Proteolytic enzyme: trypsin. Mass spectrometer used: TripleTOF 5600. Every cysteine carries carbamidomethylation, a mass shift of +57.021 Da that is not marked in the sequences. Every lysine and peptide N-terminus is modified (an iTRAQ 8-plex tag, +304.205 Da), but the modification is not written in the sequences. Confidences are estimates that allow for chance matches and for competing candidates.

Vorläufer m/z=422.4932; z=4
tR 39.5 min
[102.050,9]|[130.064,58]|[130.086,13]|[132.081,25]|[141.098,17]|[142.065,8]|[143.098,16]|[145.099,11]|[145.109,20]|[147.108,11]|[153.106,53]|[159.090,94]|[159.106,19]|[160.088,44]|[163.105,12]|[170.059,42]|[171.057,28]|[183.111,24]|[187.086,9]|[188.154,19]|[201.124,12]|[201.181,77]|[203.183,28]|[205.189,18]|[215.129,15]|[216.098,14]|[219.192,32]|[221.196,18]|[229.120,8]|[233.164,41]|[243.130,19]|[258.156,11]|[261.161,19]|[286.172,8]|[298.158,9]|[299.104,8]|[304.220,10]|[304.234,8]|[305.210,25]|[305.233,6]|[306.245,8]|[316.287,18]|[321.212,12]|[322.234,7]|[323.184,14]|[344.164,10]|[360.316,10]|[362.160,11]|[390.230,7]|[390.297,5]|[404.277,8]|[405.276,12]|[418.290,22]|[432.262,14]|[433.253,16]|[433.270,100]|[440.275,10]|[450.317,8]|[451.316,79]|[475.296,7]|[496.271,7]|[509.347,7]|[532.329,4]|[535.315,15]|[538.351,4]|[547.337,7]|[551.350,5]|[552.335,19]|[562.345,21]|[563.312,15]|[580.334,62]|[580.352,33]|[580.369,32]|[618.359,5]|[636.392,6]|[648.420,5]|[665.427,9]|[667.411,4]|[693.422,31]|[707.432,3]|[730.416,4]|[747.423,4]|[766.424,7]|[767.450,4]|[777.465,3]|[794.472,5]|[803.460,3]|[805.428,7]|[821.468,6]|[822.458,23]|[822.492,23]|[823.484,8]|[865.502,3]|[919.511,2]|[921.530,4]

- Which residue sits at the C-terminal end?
  Lysine, K.

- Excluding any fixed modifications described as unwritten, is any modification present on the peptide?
  Modifications to report: none.

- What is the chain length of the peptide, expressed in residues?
  Number of residues: 8.

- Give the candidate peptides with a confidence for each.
    QFLEVWEK - confident, 99%

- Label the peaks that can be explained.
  {"159.090": "immonium W", "305.210": "intact tag", "405.276": "a1+", "433.253": "y4++", "433.270": "b1+", "451.316": "y1+", "552.335": "a2+", "562.345": "y2-H2O+", "563.312": "b2-NH3+", "580.334": "b2+", "580.352": "y2+", "665.427": "a3+", "693.422": "b3+", "766.424": "y3+", "794.472": "a4+", "805.428": "b4-NH3+", "822.458": "b4+", "865.502": "y4+", "921.530": "b5+"}